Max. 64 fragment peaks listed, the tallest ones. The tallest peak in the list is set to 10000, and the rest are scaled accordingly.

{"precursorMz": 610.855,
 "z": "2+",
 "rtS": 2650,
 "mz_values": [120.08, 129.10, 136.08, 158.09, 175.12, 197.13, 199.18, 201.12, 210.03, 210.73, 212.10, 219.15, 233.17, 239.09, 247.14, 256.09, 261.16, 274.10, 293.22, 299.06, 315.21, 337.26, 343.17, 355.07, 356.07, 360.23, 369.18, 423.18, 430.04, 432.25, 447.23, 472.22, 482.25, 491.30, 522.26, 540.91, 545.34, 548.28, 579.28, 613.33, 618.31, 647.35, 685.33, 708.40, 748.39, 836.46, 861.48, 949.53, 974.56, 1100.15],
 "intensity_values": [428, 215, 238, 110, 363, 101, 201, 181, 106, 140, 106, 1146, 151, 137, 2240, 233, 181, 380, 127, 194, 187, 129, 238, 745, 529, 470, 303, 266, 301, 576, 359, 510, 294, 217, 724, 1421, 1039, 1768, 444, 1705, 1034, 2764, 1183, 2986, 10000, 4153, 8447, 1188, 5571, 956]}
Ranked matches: {"VFILTVTSNAR": "99%"}
Elemental formula: C55H93N15O16 | Matched intensity: 60% | Bond coverage: 7 of 10 | Protein: PsbP C-terminal domain-containing protein (CHLRE_03g198950v5, A8IXU9) | Protein positions: 230-240 | Protein's organism: Chlamydomonas reinhardtii
Peak assignments:
| m/z | ion |
|---|---|
| 120.08 | imm(F) |
| 158.09 | y1-17 |
| 175.12 | y1 |
| 201.12 | int. TV |
| 219.15 | a2 |
| 233.17 | int. FI-28 |
| 247.14 | b2 |
| 261.16 | int. FI |
| 343.17 | y3-17 |
| 360.23 | b3 |
| 447.23 | y4 |
| 548.28 | y5 |
| 647.35 | y6 |
| 748.39 | y7 |
| 861.48 | y8 |
| 974.56 | y9 |

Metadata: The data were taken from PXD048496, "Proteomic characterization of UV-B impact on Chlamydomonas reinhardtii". Organism: Chlamydomonas reinhardtii. Sample details: material: cells, membrane-enriched pellet; treatment: UV-B; time: 16 h; medium: High Salt Medium. The proteins were cleaved with trypsin. Source instrument: Q Exactive HF.